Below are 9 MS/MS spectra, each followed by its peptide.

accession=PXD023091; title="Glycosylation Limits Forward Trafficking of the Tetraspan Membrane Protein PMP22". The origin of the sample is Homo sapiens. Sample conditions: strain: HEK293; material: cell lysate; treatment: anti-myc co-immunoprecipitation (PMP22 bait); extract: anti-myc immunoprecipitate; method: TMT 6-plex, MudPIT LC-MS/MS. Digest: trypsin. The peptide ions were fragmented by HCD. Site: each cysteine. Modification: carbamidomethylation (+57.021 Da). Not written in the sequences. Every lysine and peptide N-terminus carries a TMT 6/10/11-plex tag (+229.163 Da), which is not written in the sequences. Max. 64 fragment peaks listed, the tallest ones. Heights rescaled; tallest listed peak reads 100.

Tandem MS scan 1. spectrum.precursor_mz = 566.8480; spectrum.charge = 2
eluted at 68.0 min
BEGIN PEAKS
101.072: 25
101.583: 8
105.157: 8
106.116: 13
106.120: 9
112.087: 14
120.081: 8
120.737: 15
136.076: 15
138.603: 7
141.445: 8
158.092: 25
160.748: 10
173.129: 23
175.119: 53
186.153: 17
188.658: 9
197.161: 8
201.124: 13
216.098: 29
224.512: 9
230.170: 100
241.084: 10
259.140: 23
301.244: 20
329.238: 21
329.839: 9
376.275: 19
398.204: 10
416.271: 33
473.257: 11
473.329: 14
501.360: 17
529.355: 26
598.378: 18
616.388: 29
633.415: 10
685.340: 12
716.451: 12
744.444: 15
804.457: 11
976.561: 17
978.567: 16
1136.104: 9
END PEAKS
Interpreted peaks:
y1	175.119
y7	804.457
b1	329.238
b2	416.271
b3	529.355
b4	616.388
b5	744.444
y1-NH3	158.092
y2-NH3	259.140
b4-H2O	598.378
a1	301.244
a3	501.360
a5	716.451
immonium Q	101.072
immonium R-NH3	112.087
intact tag	230.170
Candidates, best first: {"VSISQLTR": 0.99}
Precursor error: -0.0 ppm

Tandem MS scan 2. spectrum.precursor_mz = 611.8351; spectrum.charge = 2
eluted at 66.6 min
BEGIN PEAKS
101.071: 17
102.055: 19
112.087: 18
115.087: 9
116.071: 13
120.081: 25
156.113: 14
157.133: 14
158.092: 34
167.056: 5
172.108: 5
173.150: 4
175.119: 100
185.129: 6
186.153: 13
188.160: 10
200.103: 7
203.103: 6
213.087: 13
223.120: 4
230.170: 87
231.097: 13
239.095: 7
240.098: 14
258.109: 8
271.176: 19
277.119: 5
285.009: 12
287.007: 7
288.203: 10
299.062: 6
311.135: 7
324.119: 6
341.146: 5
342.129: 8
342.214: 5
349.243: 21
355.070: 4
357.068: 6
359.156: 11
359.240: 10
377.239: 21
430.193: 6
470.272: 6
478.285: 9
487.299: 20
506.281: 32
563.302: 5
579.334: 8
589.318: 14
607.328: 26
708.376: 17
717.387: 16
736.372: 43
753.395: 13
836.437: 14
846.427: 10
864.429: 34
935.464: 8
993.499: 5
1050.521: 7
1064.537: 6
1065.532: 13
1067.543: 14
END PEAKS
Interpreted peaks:
y1	175.119
y2	288.203
y3	359.240
y4	487.299
y6	717.387
y7	846.427
b1	377.239
b2	506.281
b3	607.328
b4	736.372
b5	864.429
b6	935.464
y1-NH3	158.092
y2-NH3	271.176
y3-NH3	342.214
y4-NH3	470.272
b3-H2O	589.318
a1	349.243
a2	478.285
a3	579.334
a4	708.376
a5	836.437
internal AL-CO	157.133
internal QA-CO	172.108
internal AL	185.129
internal QA	200.103
internal ET-CO	203.103
internal ET-H2O	213.087
internal ET	231.097
internal EQ-H2O	240.098
internal EQ	258.109
internal TEQ-H2O	341.146
internal TEQ	359.156
internal TEQA	430.193
immonium Q	101.071
immonium E	102.055
immonium R-NH3	112.087
immonium F	120.081
intact tag	230.170
Candidates, best first: {"FETEQALR": 0.99}
Precursor error: +0.0 ppm

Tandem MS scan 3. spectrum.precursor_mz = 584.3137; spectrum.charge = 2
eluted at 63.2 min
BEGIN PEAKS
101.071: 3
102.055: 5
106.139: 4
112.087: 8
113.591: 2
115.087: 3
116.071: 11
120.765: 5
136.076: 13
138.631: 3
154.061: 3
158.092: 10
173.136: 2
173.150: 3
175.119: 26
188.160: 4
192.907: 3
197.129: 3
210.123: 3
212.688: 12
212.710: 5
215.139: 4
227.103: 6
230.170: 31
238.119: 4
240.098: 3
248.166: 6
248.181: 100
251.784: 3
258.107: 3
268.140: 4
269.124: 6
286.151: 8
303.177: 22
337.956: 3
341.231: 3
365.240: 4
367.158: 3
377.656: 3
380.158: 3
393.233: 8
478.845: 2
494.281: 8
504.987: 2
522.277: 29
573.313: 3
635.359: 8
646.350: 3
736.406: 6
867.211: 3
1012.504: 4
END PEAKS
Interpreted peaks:
y1	175.119
y2	303.177
y5	646.350
b1	393.233
b2	522.277
b3	635.359
b4	736.406
y1-NH3	158.092
y2-NH3	286.151
a1	365.240
a2	494.281
immonium Q	101.071
immonium E	102.055
immonium R-NH3	112.087
immonium Y	136.076
intact tag	230.170
Candidates, best first: {"YEITEQR": 0.99}
Precursor error: -0.5 ppm

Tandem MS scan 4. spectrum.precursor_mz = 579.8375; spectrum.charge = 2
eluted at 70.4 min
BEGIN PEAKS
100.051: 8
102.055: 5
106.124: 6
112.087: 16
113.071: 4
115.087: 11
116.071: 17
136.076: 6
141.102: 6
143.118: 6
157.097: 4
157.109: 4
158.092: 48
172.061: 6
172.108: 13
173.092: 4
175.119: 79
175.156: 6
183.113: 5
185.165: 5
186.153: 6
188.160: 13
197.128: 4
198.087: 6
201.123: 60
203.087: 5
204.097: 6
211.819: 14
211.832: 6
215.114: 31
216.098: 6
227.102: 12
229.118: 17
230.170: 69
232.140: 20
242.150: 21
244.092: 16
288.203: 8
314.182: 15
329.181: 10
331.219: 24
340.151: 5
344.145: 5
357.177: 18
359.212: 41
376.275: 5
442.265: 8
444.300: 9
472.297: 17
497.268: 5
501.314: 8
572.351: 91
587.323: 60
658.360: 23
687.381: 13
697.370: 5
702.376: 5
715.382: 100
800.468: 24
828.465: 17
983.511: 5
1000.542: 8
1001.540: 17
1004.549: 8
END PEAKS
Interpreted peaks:
y1	175.119
y2	232.140
y5	572.351
y6	687.381
y7	800.468
b1	359.212
b2	472.297
b3	587.323
y1-H2O	157.109
y1-NH3	158.092
y2-NH3	215.114
a1	331.219
a2	444.300
internal LD-CO	201.123
internal LD	229.118
internal LQ	242.150
immonium E	102.055
immonium R-NH3	112.087
intact tag	230.170
Candidates, best first: {"ELDVLQGR": 0.95}
Precursor error: -0.2 ppm

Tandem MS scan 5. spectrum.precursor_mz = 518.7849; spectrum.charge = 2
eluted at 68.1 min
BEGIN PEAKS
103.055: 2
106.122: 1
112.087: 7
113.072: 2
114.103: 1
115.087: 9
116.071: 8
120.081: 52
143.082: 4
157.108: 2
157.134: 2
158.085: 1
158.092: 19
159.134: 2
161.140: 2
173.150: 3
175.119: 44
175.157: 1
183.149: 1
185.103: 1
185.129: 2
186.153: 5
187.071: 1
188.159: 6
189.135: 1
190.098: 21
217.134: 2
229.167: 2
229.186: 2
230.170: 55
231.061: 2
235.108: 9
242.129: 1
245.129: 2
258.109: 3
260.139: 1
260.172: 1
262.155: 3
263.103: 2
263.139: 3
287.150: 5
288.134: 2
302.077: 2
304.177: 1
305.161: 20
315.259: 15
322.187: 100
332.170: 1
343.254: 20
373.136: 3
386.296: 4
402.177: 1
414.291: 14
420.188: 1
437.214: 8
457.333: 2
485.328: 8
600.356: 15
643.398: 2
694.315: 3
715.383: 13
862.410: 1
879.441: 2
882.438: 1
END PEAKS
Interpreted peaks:
y1	175.119
y2	322.187
y3	437.214
y6	694.315
b1	343.254
b2	414.291
b3	485.328
b4	600.356
b5	715.383
y1-H2O	157.108
y1-NH3	158.092
y2-H2O	304.177
y2-NH3	305.161
y3-NH3	420.188
a1	315.259
a2	386.296
a3	457.333
internal AA-CO	115.087
internal AA	143.082
internal AD	187.071
internal DD	231.061
internal DF-CO	235.108
internal AAD	258.109
internal DF	263.103
internal AADD	373.136
immonium R-NH3	112.087
immonium F	120.081
intact tag	230.170
Candidates, best first: {"LAADDFR": 0.99}
Precursor error: +0.0 ppm

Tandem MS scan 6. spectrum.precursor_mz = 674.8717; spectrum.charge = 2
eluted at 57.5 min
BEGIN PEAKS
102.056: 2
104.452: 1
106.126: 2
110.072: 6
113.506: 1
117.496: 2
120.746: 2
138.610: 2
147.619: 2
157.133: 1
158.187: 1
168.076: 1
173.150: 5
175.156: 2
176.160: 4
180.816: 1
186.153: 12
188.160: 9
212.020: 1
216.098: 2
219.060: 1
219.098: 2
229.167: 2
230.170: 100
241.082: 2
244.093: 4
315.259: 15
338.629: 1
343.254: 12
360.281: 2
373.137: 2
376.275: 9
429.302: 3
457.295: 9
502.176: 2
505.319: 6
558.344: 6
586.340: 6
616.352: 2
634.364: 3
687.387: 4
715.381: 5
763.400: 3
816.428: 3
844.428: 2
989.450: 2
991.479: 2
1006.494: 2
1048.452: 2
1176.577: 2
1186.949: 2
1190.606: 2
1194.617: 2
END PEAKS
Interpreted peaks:
y1	376.275
y2	505.319
y3	634.364
y4	763.400
y6	1006.494
b1	343.254
b2	457.295
b3	586.340
b4	715.381
b5	844.428
y3-H2O	616.352
y6-NH3	989.450
a1	315.259
a2	429.302
a3	558.344
a4	687.387
a5	816.428
internal NEE	373.137
internal NEEE	502.176
immonium E	102.056
intact tag	230.170
Candidates, best first: {"INEEEEK": 0.99}
Precursor error: +0.1 ppm

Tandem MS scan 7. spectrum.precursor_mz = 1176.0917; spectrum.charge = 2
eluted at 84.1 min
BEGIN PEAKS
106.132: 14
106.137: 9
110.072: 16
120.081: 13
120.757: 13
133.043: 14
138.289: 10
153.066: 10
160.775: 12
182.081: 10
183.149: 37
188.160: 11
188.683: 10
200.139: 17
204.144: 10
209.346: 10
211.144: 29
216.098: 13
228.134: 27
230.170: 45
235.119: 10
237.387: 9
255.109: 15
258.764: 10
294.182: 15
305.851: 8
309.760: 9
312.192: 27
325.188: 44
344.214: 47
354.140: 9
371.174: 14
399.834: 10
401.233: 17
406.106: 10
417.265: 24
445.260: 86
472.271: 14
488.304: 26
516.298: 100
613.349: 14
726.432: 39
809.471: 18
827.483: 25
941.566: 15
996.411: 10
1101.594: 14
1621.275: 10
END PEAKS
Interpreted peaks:
y1	182.081
b1	344.214
b2	445.260
b3	516.298
b4	613.349
b5	726.432
b6	827.483
b6-H2O	809.471
a2	417.265
a3	488.304
internal PLT-H2O	294.182
internal PLT	312.192
internal PLN	325.188
internal LCP	371.174
immonium C(cam)	133.043
intact tag	230.170
Candidates, best first: {"NTAPLTLCPLNIGSQGSTDY": 0.90}
Precursor error: +0.5 ppm

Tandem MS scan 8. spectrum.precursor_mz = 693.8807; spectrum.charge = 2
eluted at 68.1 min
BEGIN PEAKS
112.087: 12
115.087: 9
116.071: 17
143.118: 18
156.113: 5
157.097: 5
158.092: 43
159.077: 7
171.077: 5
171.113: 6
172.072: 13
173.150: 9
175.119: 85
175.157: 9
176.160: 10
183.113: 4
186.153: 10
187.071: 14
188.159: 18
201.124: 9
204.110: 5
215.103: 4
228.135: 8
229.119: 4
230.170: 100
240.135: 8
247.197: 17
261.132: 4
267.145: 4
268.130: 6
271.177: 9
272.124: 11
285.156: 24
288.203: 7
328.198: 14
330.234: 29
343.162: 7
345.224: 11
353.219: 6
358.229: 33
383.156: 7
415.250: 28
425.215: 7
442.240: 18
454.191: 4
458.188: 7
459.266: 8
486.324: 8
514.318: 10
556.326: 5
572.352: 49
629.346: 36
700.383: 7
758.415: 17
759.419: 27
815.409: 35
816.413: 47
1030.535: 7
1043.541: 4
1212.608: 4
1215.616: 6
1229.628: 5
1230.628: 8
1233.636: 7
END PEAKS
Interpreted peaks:
y1	175.119
y2	288.203
y3	345.224
y4	459.266
y5	572.352
y7	758.415
b1	358.229
b2	415.250
b3	514.318
b4	629.346
b5	700.383
b6	815.409
y1-NH3	158.092
y2-NH3	271.177
y3-NH3	328.198
y4-NH3	442.240
a1	330.234
a3	486.324
internal GL-CO	143.118
internal GV	157.097
internal DA-CO	159.077
internal GL	171.113
internal NG	172.072
internal DA	187.071
internal DI-CO	201.124
internal VD	215.103
internal IN	228.135
internal DI	229.119
internal GVD	272.124
internal ING	285.156
internal DIN	343.162
immonium R-NH3	112.087
intact tag	230.170
Candidates, best first: {"QGVDADINGLR": 0.99}
Precursor error: +0.2 ppm

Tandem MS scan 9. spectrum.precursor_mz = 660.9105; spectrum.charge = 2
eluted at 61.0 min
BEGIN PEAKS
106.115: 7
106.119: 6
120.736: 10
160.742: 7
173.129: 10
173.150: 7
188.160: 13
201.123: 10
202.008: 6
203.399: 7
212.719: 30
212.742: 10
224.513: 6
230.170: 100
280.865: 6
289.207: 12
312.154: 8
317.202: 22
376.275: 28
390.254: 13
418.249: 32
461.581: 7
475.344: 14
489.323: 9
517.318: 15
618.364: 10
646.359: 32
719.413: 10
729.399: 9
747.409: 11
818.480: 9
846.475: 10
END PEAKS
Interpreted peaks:
y1	376.275
y2	475.344
b1	317.202
b2	418.249
b3	517.318
b4	646.359
b5	747.409
b6	846.475
b5-H2O	729.399
a1	289.207
a2	390.254
a3	489.323
a4	618.364
a5	719.413
a6	818.480
internal TV-CO	173.129
internal TV	201.123
intact tag	230.170
Candidates, best first: {"STVETVVK": 0.99}
Precursor error: -0.1 ppm